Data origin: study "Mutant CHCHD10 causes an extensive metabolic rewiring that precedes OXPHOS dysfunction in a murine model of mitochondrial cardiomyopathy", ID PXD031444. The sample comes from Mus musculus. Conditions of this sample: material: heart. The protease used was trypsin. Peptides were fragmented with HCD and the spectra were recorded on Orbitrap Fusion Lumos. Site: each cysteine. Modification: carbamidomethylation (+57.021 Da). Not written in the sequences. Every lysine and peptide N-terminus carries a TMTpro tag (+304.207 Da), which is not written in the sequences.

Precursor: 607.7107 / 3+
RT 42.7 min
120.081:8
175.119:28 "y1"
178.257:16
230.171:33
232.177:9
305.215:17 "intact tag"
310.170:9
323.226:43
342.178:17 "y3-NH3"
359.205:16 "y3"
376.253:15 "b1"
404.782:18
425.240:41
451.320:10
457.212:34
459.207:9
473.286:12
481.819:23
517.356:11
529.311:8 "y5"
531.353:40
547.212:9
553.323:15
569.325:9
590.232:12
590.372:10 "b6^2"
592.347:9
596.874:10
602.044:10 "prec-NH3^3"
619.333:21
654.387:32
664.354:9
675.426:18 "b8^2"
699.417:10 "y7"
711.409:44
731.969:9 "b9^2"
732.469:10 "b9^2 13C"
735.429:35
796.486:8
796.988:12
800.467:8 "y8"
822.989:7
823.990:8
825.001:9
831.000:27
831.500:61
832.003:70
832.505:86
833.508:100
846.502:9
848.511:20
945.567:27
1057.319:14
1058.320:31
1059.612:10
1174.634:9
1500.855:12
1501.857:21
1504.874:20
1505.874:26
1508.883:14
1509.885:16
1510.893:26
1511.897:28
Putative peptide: AVNKTGIGLPSR (90%)
Molecular formula: C68[13C]14H143N19[15N]4O22
Precursor mass error: -1.4 ppm
Explained intensity: 13%
Bond coverage: 8 of 11
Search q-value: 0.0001
Source protein: Myomesin-1 (Myom1, Q62234)
Residues: 566-577
Organism: Mus musculus
Precursor neutral mass: 1820.110 Da
Residues whose order the peaks leave open: V2-K4, P10-S11